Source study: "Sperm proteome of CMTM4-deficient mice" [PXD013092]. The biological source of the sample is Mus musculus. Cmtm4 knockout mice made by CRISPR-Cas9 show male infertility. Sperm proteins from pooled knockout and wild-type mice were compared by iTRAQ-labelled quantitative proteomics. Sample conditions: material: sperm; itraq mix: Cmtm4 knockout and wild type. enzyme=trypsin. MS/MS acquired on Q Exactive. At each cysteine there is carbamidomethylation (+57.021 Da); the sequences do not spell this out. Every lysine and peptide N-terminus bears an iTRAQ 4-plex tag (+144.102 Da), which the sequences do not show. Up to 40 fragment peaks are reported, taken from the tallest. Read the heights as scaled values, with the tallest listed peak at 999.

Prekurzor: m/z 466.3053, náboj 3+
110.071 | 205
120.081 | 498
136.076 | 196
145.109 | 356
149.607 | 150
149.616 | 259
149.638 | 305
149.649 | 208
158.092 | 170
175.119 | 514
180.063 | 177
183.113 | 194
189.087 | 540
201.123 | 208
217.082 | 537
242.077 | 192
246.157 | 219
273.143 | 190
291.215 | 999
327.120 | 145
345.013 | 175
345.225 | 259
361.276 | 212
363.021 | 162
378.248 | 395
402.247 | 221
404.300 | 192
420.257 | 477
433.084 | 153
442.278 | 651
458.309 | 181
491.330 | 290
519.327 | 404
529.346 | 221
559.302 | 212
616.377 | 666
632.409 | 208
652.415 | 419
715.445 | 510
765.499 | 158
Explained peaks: 291.22 y1, 442.28 b3, 420.26 y2, 652.42 b5, 519.33 y3, 145.11 cleaved tag, 402.25 y2-H2O, 246.16 b1, 632.41 y4, 765.50 b6
Hits:
  TPVPLLLVEK, probability 0.99
PTMs: only the fixed ones
Elemental formula: C61[13C]6H117N13[15N]2O16
Calculated monoisotopic mass: 1395.8945 Da
Precursor error: -0.3 ppm
Intensity explained: 33%
Bond coverage: 7 of 9
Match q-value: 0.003
Protein: MYCBP-associated protein (Mycbpap, Q5SUV2)
Protein's organism: Mus musculus